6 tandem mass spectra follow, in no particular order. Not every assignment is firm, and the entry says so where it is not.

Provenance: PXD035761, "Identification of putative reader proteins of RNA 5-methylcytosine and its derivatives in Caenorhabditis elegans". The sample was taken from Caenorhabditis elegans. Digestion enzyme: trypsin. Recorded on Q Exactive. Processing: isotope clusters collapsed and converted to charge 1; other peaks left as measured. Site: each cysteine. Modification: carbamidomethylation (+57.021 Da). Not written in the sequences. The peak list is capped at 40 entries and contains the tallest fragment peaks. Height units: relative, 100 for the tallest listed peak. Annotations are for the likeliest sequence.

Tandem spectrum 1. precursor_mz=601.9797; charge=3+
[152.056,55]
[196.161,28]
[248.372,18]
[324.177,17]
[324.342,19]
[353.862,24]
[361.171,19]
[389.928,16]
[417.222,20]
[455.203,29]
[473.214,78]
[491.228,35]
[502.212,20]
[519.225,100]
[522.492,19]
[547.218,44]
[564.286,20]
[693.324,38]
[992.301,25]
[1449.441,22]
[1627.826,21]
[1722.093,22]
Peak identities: y4 (417.22) | y5 (564.29) | y6 (693.32) | y15-H2O (1627.83)
Candidates, best first:
1) ASAAQLDLVIEEFNAGR (low)

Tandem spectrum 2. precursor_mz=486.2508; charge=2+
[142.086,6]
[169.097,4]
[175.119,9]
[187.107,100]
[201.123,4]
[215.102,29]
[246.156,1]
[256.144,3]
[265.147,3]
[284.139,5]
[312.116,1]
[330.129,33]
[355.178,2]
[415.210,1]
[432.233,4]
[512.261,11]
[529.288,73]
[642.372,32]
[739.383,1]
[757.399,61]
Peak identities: y1 (175.12) | y2 (246.16) | y3 (432.23) | y4 (529.29) | y4++ (265.15) | y5 (642.37) | y6 (757.40) | b2 (215.10) | b3 (330.13) | y3-NH3 (415.21) | y4-NH3 (512.26) | y6-H2O (739.38) | b3-H2O (312.12) | a2 (187.11) | internal PW-CO (256.14) | internal PW (284.14) | internal PWA (355.18)
Candidates, best first:
1) DVDLPWAR (very high)
PTMs: none
Chemical formula: C44H66N12O13
Protein match: FH2 domain-containing protein (CELE_Y55F3AM.13, Q9N362)

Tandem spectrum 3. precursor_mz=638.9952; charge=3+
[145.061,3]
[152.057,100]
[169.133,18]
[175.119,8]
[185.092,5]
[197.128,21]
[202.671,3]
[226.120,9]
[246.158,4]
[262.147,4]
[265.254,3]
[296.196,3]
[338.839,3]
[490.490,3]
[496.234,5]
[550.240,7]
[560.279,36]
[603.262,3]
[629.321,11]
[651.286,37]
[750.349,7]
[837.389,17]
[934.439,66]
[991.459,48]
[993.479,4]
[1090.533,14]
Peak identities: y1 (175.12) | y2 (262.15) | y4 (550.24) | y5 (651.29) | y6 (750.35) | y7 (837.39) | y8 (934.44) | y9 (991.46) | y9++ (496.23) | y10 (1090.53) | b2 (145.06) | b7 (629.32) | b3-H2O (226.12) | internal VP-CO (169.13) | internal PS (185.09) | internal VP (197.13) | internal VPV (296.20)
Candidates, best first:
1) GSVQSAVPVVGPSVTCQSR (very high)
PTMs: only the fixed ones
Chemical formula: C79H135N25O28S
Protein match: Splicing factor U2AF 65 kDa subunit (uaf-1, P90978)

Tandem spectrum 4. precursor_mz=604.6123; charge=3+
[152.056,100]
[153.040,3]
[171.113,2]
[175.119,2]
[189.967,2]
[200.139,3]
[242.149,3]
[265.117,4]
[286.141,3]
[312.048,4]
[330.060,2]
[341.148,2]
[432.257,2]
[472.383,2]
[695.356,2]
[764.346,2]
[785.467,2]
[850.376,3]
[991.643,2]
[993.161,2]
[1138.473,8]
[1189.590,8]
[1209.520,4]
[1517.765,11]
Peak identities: y3 (432.26) | y9 (1138.47) | y10 (1209.52) | b2 (171.11) | b3 (286.14)
Candidates, best first:
1) IGDFGLATTCDNDERK (high)
PTMs: only the fixed ones
Chemical formula: C74H118N22O29S
Protein match: Serine/threonine-protein kinase plk-2 (plk-2, Q9N2L7)

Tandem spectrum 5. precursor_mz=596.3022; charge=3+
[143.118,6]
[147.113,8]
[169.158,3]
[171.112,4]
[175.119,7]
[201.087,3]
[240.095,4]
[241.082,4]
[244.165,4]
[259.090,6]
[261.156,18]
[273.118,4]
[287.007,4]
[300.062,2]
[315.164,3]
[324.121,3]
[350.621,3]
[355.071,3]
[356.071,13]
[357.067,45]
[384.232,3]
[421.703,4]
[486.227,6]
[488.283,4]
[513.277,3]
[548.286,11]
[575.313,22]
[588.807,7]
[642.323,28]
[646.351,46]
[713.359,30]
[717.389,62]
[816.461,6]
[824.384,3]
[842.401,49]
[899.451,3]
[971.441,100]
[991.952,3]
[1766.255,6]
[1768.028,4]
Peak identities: y1 (147.11) | y2 (261.16) | y4 (488.28) | y5 (575.31) | y6 (646.35) | y7 (717.39) | y8 (816.46) | b3 (384.23) | b4 (513.28) | b5 (642.32) | b6 (713.36) | b7 (842.40) | b7++ (421.70) | b8 (971.44) | b8++ (486.23) | y6-NH3++ (315.16) | b7-H2O (824.38) | internal VA-CO (143.12) | internal VA (171.11) | internal EA (201.09) | internal EE-H2O (241.08) | internal EE (259.09) | internal ASN (273.12)
Candidates, best first:
1) RQVEEAEEVAASNLNK (very high)
PTMs: none
Chemical formula: C73H123N23O29
Protein match: Myosin-3 (myo-3, P12844)

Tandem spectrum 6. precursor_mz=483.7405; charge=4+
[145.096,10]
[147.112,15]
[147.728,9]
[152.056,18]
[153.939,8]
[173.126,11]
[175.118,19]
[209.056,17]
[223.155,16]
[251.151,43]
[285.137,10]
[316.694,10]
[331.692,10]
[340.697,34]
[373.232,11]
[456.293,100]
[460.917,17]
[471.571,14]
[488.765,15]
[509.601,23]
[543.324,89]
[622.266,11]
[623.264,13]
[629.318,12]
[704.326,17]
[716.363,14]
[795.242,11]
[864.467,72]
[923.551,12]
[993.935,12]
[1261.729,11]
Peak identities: y1 (175.12) | y4 (456.29) | y5 (543.32) | y6++ (340.70) | y8 (864.47) | y12+++ (471.57) | y6-H2O++ (331.69) | y11-H2O++ (629.32) | internal LH-CO (223.16) | internal LH (251.15) | internal HF (285.14)
Candidates, best first:
1) ENYLHFTYPSHSPAIR (high)
PTMs: none
Chemical formula: C89H126N24O25
Protein match: Mediator of RNA polymerase II transcription subunit 13 (let-19, Q93442)